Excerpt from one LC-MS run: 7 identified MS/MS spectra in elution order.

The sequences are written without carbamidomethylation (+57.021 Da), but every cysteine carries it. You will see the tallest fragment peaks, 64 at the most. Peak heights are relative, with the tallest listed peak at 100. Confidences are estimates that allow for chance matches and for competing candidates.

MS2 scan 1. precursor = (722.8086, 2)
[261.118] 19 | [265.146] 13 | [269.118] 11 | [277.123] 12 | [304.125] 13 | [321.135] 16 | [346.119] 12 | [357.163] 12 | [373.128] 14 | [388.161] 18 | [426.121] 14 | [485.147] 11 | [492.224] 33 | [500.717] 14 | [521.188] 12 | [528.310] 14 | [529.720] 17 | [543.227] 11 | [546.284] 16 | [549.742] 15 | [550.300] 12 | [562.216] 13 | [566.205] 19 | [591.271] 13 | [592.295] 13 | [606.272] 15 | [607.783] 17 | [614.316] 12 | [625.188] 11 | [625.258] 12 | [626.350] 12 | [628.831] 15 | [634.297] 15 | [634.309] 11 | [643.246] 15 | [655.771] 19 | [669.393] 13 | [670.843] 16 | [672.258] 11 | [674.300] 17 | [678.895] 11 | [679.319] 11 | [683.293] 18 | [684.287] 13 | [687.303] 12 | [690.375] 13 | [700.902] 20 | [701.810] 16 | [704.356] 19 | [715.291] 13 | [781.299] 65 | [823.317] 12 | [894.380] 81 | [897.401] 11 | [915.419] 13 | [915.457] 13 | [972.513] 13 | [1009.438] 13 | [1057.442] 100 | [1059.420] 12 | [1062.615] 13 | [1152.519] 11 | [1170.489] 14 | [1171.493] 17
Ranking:
* NCIYICESEEK (90%)
Precursor mass error: +1.1 ppm; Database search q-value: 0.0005
Assignments:
[261.118] 19 = ? | [265.146] 13 = ? | [269.118] 11 = ? | [277.123] 12 = ? | [304.125] 13 = ? | [321.135] 16 = ? | [346.119] 12 = internal-ESE | [357.163] 12 = ? | [373.128] 14 = ? | [388.161] 18 = b3 | [426.121] 14 = ? | [485.147] 11 = ? | [492.224] 33 = y4 | [500.717] 14 = ? | [521.188] 12 = ? | [528.310] 14 = ? | [529.720] 17 = ? | [543.227] 11 = ? | [546.284] 16 = ? | [549.742] 15 = ? | [550.300] 12 = ? | [562.216] 13 = ? | [566.205] 19 = ? | [591.271] 13 = ? | [592.295] 13 = ? | [606.272] 15 = ? | [607.783] 17 = ? | [614.316] 12 = ? | [625.188] 11 = ? | [625.258] 12 = ? | [626.350] 12 = ? | [628.831] 15 = ? | [634.297] 15 = ? | [634.309] 11 = ? | [643.246] 15 = ? | [655.771] 19 = ? | [669.393] 13 = ? | [670.843] 16 = ? | [672.258] 11 = ? | [674.300] 17 = ? | [678.895] 11 = ? | [679.319] 11 = ? | [683.293] 18 = ? | [684.287] 13 = ? | [687.303] 12 = ? | [690.375] 13 = ? | [700.902] 20 = ? | [701.810] 16 = ? | [704.356] 19 = ? | [715.291] 13 = ? | [781.299] 65 = y6 | [823.317] 12 = ? | [894.380] 81 = y7 | [897.401] 11 = ? | [915.419] 13 = ? | [915.457] 13 = ? | [972.513] 13 = ? | [1009.438] 13 = ? | [1057.442] 100 = y8 | [1059.420] 12 = ? | [1062.615] 13 = ? | [1152.519] 11 = y9-H2O | [1170.489] 14 = ? | [1171.493] 17 = ?

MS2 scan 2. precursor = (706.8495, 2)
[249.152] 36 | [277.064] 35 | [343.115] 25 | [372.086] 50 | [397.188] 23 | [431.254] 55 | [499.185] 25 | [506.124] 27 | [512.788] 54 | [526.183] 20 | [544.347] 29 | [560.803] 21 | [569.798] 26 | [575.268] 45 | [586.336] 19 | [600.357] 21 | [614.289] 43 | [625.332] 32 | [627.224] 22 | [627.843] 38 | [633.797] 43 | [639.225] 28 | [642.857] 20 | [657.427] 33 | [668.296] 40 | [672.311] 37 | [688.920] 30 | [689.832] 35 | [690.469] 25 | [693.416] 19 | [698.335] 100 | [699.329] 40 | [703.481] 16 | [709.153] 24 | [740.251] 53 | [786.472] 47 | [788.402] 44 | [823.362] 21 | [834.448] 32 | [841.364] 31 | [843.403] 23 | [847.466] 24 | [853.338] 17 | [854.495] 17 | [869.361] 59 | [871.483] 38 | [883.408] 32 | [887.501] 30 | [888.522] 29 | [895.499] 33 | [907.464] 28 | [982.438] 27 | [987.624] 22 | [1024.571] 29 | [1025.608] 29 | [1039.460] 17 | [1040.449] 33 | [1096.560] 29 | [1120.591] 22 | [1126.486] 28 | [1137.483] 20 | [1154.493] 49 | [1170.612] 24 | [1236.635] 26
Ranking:
* CNNHTELLGNLK (99%)
Precursor mass error: -2.4 ppm; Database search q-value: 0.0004
Assignments:
[249.152] 36 = ? | [277.064] 35 = ? | [343.115] 25 = ? | [372.086] 50 = ? | [397.188] 23 = ? | [431.254] 55 = y4 | [499.185] 25 = ? | [506.124] 27 = ? | [512.788] 54 = y9²⁺ | [526.183] 20 = b4 | [544.347] 29 = y5 | [560.803] 21 = y10-H2O²⁺ | [569.798] 26 = ? | [575.268] 45 = ? | [586.336] 19 = ? | [600.357] 21 = ? | [614.289] 43 = ? | [625.332] 32 = ? | [627.224] 22 = b5 | [627.843] 38 = ? | [633.797] 43 = b11²⁺ | [639.225] 28 = ? | [642.857] 20 = ? | [657.427] 33 = y6 | [668.296] 40 = ? | [672.311] 37 = ? | [688.920] 30 = ? | [689.832] 35 = ? | [690.469] 25 = ? | [693.416] 19 = ? | [698.335] 100 = prec-NH3²⁺ | [699.329] 40 = ? | [703.481] 16 = ? | [709.153] 24 = ? | [740.251] 53 = ? | [786.472] 47 = y7 | [788.402] 44 = ? | [823.362] 21 = ? | [834.448] 32 = ? | [841.364] 31 = a7 | [843.403] 23 = ? | [847.466] 24 = ? | [853.338] 17 = ? | [854.495] 17 = ? | [869.361] 59 = b7 | [871.483] 38 = ? | [883.408] 32 = ? | [887.501] 30 = ? | [888.522] 29 = ? | [895.499] 33 = ? | [907.464] 28 = ? | [982.438] 27 = b8 | [987.624] 22 = ? | [1024.571] 29 = y9 | [1025.608] 29 = ? | [1039.460] 17 = b9 | [1040.449] 33 = ? | [1096.560] 29 = ? | [1120.591] 22 = y10-H2O | [1126.486] 28 = ? | [1137.483] 20 = ? | [1154.493] 49 = ? | [1170.612] 24 = ? | [1236.635] 26 = ?

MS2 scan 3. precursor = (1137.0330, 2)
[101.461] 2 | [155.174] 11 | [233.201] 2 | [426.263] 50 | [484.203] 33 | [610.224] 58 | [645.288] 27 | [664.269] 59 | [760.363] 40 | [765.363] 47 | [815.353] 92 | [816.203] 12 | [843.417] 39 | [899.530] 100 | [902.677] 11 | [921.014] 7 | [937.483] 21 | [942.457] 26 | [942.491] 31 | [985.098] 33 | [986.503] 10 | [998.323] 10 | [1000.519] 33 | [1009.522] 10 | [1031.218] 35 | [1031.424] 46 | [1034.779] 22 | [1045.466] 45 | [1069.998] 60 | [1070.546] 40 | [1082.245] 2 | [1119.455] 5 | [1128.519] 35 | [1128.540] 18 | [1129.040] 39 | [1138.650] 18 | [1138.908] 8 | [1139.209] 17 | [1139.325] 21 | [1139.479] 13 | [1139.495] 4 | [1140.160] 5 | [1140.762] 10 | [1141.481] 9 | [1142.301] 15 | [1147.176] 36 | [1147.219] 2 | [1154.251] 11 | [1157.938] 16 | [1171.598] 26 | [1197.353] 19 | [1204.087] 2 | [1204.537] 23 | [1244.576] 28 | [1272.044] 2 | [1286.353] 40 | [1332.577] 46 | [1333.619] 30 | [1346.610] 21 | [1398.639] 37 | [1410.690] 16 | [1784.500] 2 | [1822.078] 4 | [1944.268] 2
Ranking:
* ALLQNSSEVGATASEGGEGENPR (90%)
Precursor mass error: -2.3 ppm; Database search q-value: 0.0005
Assignments:
[101.461] 2 = ? | [155.174] 11 = ? | [233.201] 2 = ? | [426.263] 50 = b4 | [484.203] 33 = ? | [610.224] 58 = ? | [645.288] 27 = ? | [664.269] 59 = ? | [760.363] 40 = ? | [765.363] 47 = ? | [815.353] 92 = y8 | [816.203] 12 = ? | [843.417] 39 = b8 | [899.530] 100 = ? | [902.677] 11 = ? | [921.014] 7 = ? | [937.483] 21 = ? | [942.457] 26 = ? | [942.491] 31 = b9 | [985.098] 33 = ? | [986.503] 10 = ? | [998.323] 10 = ? | [1000.519] 33 = ? | [1009.522] 10 = ? | [1031.218] 35 = ? | [1031.424] 46 = y10 | [1034.779] 22 = ? | [1045.466] 45 = ? | [1069.998] 60 = ? | [1070.546] 40 = b11 | [1082.245] 2 = ? | [1119.455] 5 = ? | [1128.519] 35 = prec-NH3²⁺ | [1128.540] 18 = ? | [1129.040] 39 = ? | [1138.650] 18 = ? | [1138.908] 8 = ? | [1139.209] 17 = ? | [1139.325] 21 = ? | [1139.479] 13 = ? | [1139.495] 4 = ? | [1140.160] 5 = ? | [1140.762] 10 = ? | [1141.481] 9 = ? | [1142.301] 15 = ? | [1147.176] 36 = ? | [1147.219] 2 = ? | [1154.251] 11 = ? | [1157.938] 16 = ? | [1171.598] 26 = b12 | [1197.353] 19 = ? | [1204.087] 2 = ? | [1204.537] 23 = ? | [1244.576] 28 = ? | [1272.044] 2 = ? | [1286.353] 40 = ? | [1332.577] 46 = ? | [1333.619] 30 = ? | [1346.610] 21 = ? | [1398.639] 37 = ? | [1410.690] 16 = ? | [1784.500] 2 = ? | [1822.078] 4 = ? | [1944.268] 2 = ?

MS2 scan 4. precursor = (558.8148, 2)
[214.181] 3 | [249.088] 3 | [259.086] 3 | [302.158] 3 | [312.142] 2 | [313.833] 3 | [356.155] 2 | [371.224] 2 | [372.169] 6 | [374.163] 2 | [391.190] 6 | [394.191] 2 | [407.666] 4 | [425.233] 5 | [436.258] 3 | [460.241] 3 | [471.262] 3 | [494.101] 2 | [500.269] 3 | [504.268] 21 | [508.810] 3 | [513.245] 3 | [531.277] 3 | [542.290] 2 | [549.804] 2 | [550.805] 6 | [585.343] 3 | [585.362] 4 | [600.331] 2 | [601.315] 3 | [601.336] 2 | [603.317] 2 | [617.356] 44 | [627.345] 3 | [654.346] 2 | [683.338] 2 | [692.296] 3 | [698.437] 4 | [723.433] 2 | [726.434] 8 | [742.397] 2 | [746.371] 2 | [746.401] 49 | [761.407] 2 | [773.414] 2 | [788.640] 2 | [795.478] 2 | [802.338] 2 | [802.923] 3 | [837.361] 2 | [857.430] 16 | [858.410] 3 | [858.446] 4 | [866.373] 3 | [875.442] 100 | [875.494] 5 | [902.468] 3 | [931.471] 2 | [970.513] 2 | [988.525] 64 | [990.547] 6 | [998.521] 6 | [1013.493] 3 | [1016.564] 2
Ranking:
* KLEELLSER (99%)
Precursor mass error: -3.2 ppm; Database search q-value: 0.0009
Assignments:
[214.181] 3 = ? | [249.088] 3 = ? | [259.086] 3 = ? | [302.158] 3 = ? | [312.142] 2 = ? | [313.833] 3 = ? | [356.155] 2 = ? | [371.224] 2 = b3 | [372.169] 6 = ? | [374.163] 2 = y3-NH3 | [391.190] 6 = y3 | [394.191] 2 = ? | [407.666] 4 = ? | [425.233] 5 = ? | [436.258] 3 = ? | [460.241] 3 = ? | [471.262] 3 = ? | [494.101] 2 = ? | [500.269] 3 = b4 | [504.268] 21 = y4 | [508.810] 3 = ? | [513.245] 3 = ? | [531.277] 3 = ? | [542.290] 2 = ? | [549.804] 2 = prec-H2O²⁺ | [550.805] 6 = ? | [585.343] 3 = ? | [585.362] 4 = ? | [600.331] 2 = y5-NH3 | [601.315] 3 = ? | [601.336] 2 = ? | [603.317] 2 = ? | [617.356] 44 = y5 | [627.345] 3 = ? | [654.346] 2 = ? | [683.338] 2 = ? | [692.296] 3 = ? | [698.437] 4 = a6 | [723.433] 2 = ? | [726.434] 8 = b6 | [742.397] 2 = ? | [746.371] 2 = ? | [746.401] 49 = y6 | [761.407] 2 = ? | [773.414] 2 = ? | [788.640] 2 = ? | [795.478] 2 = ? | [802.338] 2 = ? | [802.923] 3 = ? | [837.361] 2 = ? | [857.430] 16 = y7-H2O | [858.410] 3 = y7-NH3 | [858.446] 4 = ? | [866.373] 3 = ? | [875.442] 100 = y7 | [875.494] 5 = ? | [902.468] 3 = ? | [931.471] 2 = ? | [970.513] 2 = y8-H2O | [988.525] 64 = y8 | [990.547] 6 = ? | [998.521] 6 = ? | [1013.493] 3 = ? | [1016.564] 2 = ?

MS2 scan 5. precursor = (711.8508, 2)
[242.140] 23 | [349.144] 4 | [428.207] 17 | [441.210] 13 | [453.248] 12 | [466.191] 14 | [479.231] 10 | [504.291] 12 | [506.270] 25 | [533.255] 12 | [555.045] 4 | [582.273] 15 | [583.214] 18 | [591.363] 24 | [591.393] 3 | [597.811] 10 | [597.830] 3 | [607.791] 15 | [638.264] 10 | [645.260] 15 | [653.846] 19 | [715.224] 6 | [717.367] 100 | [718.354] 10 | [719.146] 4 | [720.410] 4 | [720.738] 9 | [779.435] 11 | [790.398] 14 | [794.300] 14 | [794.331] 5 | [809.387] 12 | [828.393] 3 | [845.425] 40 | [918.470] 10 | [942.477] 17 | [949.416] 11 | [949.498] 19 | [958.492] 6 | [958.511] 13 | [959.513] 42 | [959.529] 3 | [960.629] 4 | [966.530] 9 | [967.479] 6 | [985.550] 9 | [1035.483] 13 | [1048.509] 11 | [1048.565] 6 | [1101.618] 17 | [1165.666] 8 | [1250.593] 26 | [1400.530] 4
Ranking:
* ATEYLQPNPAYR (90%)
Precursor mass error: -4.8 ppm; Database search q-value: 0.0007
Assignments:
[242.140] 23 = ? | [349.144] 4 = ? | [428.207] 17 = ? | [441.210] 13 = ? | [453.248] 12 = internal-LQPN | [466.191] 14 = ? | [479.231] 10 = ? | [504.291] 12 = ? | [506.270] 25 = y4 | [533.255] 12 = ? | [555.045] 4 = ? | [582.273] 15 = ? | [583.214] 18 = ? | [591.363] 24 = ? | [591.393] 3 = ? | [597.811] 10 = ? | [597.830] 3 = ? | [607.791] 15 = ? | [638.264] 10 = ? | [645.260] 15 = ? | [653.846] 19 = ? | [715.224] 6 = ? | [717.367] 100 = y6 | [718.354] 10 = ? | [719.146] 4 = ? | [720.410] 4 = ? | [720.738] 9 = ? | [779.435] 11 = ? | [790.398] 14 = ? | [794.300] 14 = ? | [794.331] 5 = ? | [809.387] 12 = ? | [828.393] 3 = y7-NH3 | [845.425] 40 = y7 | [918.470] 10 = ? | [942.477] 17 = ? | [949.416] 11 = ? | [949.498] 19 = ? | [958.492] 6 = ? | [958.511] 13 = y8 | [959.513] 42 = ? | [959.529] 3 = ? | [960.629] 4 = ? | [966.530] 9 = ? | [967.479] 6 = ? | [985.550] 9 = ? | [1035.483] 13 = ? | [1048.509] 11 = ? | [1048.565] 6 = ? | [1101.618] 17 = ? | [1165.666] 8 = ? | [1250.593] 26 = ? | [1400.530] 4 = ?

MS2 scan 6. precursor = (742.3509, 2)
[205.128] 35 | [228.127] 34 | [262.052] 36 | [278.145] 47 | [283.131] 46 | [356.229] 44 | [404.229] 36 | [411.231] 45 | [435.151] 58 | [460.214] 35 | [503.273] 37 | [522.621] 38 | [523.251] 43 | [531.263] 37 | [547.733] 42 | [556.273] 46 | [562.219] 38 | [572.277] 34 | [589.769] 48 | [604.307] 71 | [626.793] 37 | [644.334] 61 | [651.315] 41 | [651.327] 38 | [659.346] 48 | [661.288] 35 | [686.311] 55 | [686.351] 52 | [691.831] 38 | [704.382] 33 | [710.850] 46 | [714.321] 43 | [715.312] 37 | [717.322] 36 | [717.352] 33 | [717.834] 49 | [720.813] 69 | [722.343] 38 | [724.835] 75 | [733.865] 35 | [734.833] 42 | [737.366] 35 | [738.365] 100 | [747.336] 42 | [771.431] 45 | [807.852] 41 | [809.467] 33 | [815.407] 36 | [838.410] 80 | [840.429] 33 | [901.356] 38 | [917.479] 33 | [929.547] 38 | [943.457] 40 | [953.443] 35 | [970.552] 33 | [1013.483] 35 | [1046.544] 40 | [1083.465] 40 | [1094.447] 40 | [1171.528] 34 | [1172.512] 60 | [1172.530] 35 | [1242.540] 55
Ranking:
* LQAAM[+15.9949]DTSFQMPK (90%)
Precursor mass error: +1.7 ppm; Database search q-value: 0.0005
Assignments:
[205.128] 35 = ? | [228.127] 34 = ? | [262.052] 36 = ? | [278.145] 47 = ? | [283.131] 46 = ? | [356.229] 44 = ? | [404.229] 36 = ? | [411.231] 45 = ? | [435.151] 58 = ? | [460.214] 35 = ? | [503.273] 37 = y4 | [522.621] 38 = ? | [523.251] 43 = ? | [531.263] 37 = b5 | [547.733] 42 = ? | [556.273] 46 = ? | [562.219] 38 = ? | [572.277] 34 = ? | [589.769] 48 = ? | [604.307] 71 = ? | [626.793] 37 = ? | [644.334] 61 = ? | [651.315] 41 = ? | [651.327] 38 = ? | [659.346] 48 = ? | [661.288] 35 = ? | [686.311] 55 = ? | [686.351] 52 = ? | [691.831] 38 = ? | [704.382] 33 = ? | [710.850] 46 = ? | [714.321] 43 = ? | [715.312] 37 = ? | [717.322] 36 = ? | [717.352] 33 = ? | [717.834] 49 = ? | [720.813] 69 = ? | [722.343] 38 = ? | [724.835] 75 = ? | [733.865] 35 = ? | [734.833] 42 = ? | [737.366] 35 = y6 | [738.365] 100 = ? | [747.336] 42 = b7 | [771.431] 45 = ? | [807.852] 41 = ? | [809.467] 33 = ? | [815.407] 36 = ? | [838.410] 80 = y7 | [840.429] 33 = ? | [901.356] 38 = ? | [917.479] 33 = ? | [929.547] 38 = ? | [943.457] 40 = ? | [953.443] 35 = y8 | [970.552] 33 = ? | [1013.483] 35 = ? | [1046.544] 40 = ? | [1083.465] 40 = y9-NH3 | [1094.447] 40 = ? | [1171.528] 34 = y10 | [1172.512] 60 = ? | [1172.530] 35 = y10 iso1 | [1242.540] 55 = y11

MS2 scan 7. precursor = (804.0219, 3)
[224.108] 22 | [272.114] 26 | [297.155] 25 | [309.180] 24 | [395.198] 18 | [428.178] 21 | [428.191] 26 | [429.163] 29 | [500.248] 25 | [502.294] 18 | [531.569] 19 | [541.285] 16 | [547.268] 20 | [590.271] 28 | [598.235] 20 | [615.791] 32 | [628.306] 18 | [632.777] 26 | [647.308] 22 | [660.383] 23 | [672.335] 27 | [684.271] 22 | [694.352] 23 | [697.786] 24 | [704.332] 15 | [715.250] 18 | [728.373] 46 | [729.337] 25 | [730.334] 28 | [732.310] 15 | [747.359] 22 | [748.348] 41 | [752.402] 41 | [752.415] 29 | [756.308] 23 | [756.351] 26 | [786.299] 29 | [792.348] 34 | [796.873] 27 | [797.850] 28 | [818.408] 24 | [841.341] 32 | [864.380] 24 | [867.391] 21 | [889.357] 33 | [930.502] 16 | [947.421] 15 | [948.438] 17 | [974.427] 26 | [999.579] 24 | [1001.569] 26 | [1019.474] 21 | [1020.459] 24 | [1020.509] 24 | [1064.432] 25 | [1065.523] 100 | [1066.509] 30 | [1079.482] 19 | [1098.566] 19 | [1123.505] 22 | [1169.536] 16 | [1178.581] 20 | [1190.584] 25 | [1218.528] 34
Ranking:
* HPEVEAEAEAEAEAEAEAEAEAK (90%)
Precursor mass error: -0.7 ppm; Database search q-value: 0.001
Assignments:
[224.108] 22 = ? | [272.114] 26 = ? | [297.155] 25 = ? | [309.180] 24 = ? | [395.198] 18 = ? | [428.178] 21 = ? | [428.191] 26 = ? | [429.163] 29 = ? | [500.248] 25 = ? | [502.294] 18 = ? | [531.569] 19 = ? | [541.285] 16 = ? | [547.268] 20 = y5 | [590.271] 28 = ? | [598.235] 20 = ? | [615.791] 32 = ? | [628.306] 18 = ? | [632.777] 26 = ? | [647.308] 22 = ? | [660.383] 23 = ? | [672.335] 27 = ? | [684.271] 22 = ? | [694.352] 23 = ? | [697.786] 24 = ? | [704.332] 15 = ? | [715.250] 18 = ? | [728.373] 46 = ? | [729.337] 25 = y7-H2O | [730.334] 28 = y7-NH3 | [732.310] 15 = b14²⁺ | [747.359] 22 = y7 | [748.348] 41 = ? | [752.402] 41 = ? | [752.415] 29 = ? | [756.308] 23 = ? | [756.351] 26 = ? | [786.299] 29 = ? | [792.348] 34 = b7 | [796.873] 27 = ? | [797.850] 28 = ? | [818.408] 24 = ? | [841.341] 32 = ? | [864.380] 24 = ? | [867.391] 21 = ? | [889.357] 33 = ? | [930.502] 16 = ? | [947.421] 15 = y9 | [948.438] 17 = ? | [974.427] 26 = y19²⁺ | [999.579] 24 = ? | [1001.569] 26 = ? | [1019.474] 21 = ? | [1020.459] 24 = ? | [1020.509] 24 = ? | [1064.432] 25 = ? | [1065.523] 100 = ? | [1066.509] 30 = ? | [1079.482] 19 = y21-H2O²⁺ | [1098.566] 19 = ? | [1123.505] 22 = ? | [1169.536] 16 = ? | [1178.581] 20 = ? | [1190.584] 25 = ? | [1218.528] 34 = y12

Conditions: Sampled organism(s): Mus musculus. Sample conditions: method: nanoLC-MS/MS, timsTOF Pro. Digestion of the proteins employed trypsin.